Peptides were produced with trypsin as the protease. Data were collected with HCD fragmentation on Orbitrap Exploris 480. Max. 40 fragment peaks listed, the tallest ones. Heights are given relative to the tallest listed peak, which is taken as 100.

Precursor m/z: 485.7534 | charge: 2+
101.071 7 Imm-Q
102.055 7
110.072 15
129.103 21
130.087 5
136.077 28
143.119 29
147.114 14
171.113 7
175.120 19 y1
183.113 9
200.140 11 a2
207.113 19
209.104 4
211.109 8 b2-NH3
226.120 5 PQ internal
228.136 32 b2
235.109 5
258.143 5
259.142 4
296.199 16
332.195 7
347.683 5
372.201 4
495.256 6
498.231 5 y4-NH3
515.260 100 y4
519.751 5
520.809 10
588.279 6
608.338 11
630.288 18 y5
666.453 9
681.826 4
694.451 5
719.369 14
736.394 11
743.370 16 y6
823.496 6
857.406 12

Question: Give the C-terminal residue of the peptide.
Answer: Arginine (R).

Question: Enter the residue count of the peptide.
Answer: Length: 8 residues.

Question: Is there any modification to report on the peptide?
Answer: No modifications to list.

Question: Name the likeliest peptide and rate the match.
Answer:
  LNIDPQDR 99%

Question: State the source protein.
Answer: ABC transporter (DEACI_1011, A0A8S0W245), residues 117 to 124.

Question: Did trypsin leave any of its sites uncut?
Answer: It has none.